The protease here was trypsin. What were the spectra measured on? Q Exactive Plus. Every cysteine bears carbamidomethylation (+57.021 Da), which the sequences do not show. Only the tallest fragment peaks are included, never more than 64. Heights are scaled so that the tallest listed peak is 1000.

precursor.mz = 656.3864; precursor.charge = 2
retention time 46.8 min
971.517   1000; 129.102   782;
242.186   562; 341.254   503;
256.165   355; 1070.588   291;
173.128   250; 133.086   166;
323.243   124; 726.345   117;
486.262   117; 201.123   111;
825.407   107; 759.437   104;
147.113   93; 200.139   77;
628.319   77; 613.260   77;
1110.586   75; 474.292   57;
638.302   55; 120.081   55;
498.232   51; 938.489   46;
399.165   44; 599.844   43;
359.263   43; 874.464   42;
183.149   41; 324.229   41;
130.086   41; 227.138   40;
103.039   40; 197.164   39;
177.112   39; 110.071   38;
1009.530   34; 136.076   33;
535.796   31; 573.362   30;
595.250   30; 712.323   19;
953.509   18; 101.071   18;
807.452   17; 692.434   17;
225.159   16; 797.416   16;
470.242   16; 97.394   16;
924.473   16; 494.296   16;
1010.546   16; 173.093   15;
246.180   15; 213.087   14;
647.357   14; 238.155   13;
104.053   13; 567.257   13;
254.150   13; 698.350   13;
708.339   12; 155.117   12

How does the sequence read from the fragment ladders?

The neutral mass calculated from the precursor m/z 656.3864 and charge 2+ is 1310.758 Da.

The y series is read from the C-terminus and starts from water plus a proton (19.018):
y1 147.113: +128.095 = K
y2 246.180: +99.067 = V
y3 359.263: +113.083 = L/I
y4 474.292: +115.029 = D
y5 573.362: +99.070 = V
y6 759.437: +186.075 = W
y7 874.464: +115.027 = D
y8 971.517: +97.053 = P
y9 1070.588: +99.071 = V
From the final y ion to the whole peptide (MH+): 241.18 = a gap that could be K + L/I

In the b series, reading runs from the N-terminus and begins at a proton (1.007):
b2 242.186: +241.179 = a gap that could be K + L/I
b3 341.254: +99.068 = V
b ion 953.509: +612.255 = a gap that this step does not resolve
From the final b ion to the full peptide (MH+, water subtracted): 340.25 = a gap that this step does not resolve

From these steps alone: [241.179]VPDWVDLVK. L = Leu or Ile.

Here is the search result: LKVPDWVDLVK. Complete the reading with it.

241.179: LK, 241.179 by calculation
Calculated mass 1310.760 Da; observed 1310.758 Da.

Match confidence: 0.99
Annotation:
y1 +K 147.113
y2 +V 246.180
y3 +L 359.263
y4 +D 474.292
y5 +V 573.362
y6 +W 759.437
y7 +D 874.464
y8 +P 971.517
y8++ 486.262
y9 +V 1070.588
y9++ 535.796
y10++ +K 599.844
b2 +LK 242.186
b3 +V 341.254
b8 953.509
y1-H2O 129.102
y1-NH3 130.086
b2-NH3 225.159
b3-H2O 323.243
b3-NH3 324.229
internal PD 213.087
internal PDW 399.165
internal VPDW 498.232
internal PDWVD 613.260
internal PDWVDL 726.345